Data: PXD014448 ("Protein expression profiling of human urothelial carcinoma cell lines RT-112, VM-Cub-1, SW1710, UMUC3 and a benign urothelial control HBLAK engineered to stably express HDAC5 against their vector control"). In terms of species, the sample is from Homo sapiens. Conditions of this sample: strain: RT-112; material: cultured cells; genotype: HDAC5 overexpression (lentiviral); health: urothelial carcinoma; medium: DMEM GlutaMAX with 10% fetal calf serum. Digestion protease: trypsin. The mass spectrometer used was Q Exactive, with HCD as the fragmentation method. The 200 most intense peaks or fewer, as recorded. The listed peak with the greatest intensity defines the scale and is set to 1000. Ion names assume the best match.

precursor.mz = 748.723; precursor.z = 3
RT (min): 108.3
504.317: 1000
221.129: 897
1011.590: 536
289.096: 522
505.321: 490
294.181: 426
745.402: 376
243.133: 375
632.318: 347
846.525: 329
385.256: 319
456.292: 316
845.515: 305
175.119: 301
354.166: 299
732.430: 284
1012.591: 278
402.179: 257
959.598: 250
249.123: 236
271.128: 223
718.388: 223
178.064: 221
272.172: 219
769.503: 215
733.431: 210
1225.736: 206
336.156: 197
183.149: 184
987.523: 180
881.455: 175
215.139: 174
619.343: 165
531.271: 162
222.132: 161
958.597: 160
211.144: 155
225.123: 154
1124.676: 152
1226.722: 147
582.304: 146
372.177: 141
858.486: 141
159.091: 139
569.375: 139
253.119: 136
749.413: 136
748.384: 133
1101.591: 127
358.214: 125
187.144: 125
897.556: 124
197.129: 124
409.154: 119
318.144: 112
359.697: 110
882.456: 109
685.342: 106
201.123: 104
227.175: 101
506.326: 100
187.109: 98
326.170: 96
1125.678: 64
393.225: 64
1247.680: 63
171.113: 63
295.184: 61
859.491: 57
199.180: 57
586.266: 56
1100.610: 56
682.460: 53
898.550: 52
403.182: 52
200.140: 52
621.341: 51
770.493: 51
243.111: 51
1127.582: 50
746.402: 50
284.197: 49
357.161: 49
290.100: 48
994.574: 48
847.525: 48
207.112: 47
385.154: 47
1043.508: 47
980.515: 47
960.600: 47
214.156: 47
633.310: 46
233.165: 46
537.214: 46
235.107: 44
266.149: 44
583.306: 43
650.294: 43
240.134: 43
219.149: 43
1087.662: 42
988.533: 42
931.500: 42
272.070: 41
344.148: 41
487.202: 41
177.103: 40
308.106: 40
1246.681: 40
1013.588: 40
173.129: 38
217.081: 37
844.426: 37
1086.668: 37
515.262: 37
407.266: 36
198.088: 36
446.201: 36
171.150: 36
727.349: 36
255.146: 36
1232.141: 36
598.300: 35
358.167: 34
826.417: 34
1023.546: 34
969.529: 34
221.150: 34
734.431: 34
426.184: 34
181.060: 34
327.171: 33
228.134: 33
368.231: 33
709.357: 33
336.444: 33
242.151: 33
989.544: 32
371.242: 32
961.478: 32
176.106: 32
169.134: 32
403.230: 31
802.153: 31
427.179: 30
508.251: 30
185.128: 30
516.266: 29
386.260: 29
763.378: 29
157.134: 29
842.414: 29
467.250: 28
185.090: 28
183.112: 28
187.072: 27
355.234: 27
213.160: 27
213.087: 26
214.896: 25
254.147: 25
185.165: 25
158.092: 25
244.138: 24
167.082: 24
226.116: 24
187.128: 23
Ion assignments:
175.119 → y1 +R
272.172 → y2 +P
371.242 → y3 +V
531.271 → y4 +C[Carbamidomethyl]
632.318 → y5 +T
745.402 → y6 +L
858.486 → y7 +L
987.523 → y8 +E
1100.610 → y9 +I
243.133 → b2 +IE
372.177 → b3 +E
487.202 → b4 +D
586.266 → b5 +V
685.342 → b6 +V
158.092 → y1-NH3
255.146 → y2-NH3
225.123 → b2-H2O
354.166 → b3-H2O
215.139 → a2
344.148 → int(EDV)
357.161 → int(C[Carbamidomethyl]VP)
403.182 → int(VTDS)
244.138 → b2 isotope
746.402 → y6 isotope
859.491 → y7 isotope
988.533 → y8 isotope
989.544 → y8 2nd isotope
Match: IEEDVVVTDSGIELLTC[Carbamidomethyl]VPR, near certain
PTMs: carbamidomethylation on C17
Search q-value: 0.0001
Source protein: Xaa-Pro dipeptidase (PEPD, P12955)
Organism: Homo sapiens
Neutral mass: 2243.147 Da
Looks chimeric with: TFC[Carbamidomethyl]QLILDPIFK, 2+, precursor 747.91. Ions: b2 249.123, y2 294.181, y3 407.266, b3 409.154, y4 504.317, b4 537.214, y5 619.343, b5 650.294, y6 732.430, b6 763.378, y7 845.515, y8 958.597, y10 1246.681